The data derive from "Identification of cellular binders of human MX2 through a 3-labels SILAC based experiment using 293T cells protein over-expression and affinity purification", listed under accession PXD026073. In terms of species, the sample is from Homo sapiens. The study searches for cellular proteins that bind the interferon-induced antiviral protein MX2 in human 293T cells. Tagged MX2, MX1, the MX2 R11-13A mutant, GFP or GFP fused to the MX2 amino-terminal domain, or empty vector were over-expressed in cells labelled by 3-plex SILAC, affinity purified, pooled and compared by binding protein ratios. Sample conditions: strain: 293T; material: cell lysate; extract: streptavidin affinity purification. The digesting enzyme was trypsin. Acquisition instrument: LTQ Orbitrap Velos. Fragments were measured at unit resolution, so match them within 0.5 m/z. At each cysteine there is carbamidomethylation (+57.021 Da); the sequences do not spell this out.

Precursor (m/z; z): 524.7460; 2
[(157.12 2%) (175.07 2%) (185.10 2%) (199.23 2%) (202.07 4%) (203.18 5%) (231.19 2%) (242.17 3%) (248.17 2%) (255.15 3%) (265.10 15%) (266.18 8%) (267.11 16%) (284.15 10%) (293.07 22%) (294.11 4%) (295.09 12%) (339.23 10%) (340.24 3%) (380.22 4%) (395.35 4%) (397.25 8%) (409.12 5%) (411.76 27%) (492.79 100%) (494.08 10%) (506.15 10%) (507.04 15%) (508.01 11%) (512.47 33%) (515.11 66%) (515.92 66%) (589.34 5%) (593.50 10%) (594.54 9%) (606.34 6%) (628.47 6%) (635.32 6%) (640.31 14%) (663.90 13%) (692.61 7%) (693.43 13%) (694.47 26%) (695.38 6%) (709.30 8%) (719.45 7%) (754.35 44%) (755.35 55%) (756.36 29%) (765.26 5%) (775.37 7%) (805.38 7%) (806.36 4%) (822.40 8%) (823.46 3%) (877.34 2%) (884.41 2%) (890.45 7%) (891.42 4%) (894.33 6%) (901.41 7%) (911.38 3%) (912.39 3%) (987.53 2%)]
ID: M[+15.9949]FNQDIEK[+8.0142]
Probability correct: 99%
Modified residues: oxidation on M1 and a heavy SILAC label on K8
Monoisotopic mass: 1047.4786 Da
Precursor mass error: -1.1 ppm
From protein: Interferon-induced GTP-binding protein Mx2 (MX2, P20592)
Residues: 428-435
Protein's organism: Homo sapiens
Neutral mass: 1047.477 Da
Fragment annotation: 284.15 [y2] | 397.25 [y3] | 512.47 [y4] | 640.31 [y5] | 754.35 [y6] | 901.41 [y7] | 295.09 [b2] | 409.12 [b3] | 765.26 [b6] | 894.33 [b7] | 380.22 [y3-NH3] | 884.41 [y7-NH3] | 877.34 [b7-NH3] | 267.11 [a2 or y2-NH3] | 515.92 [precursor-H2O 2+]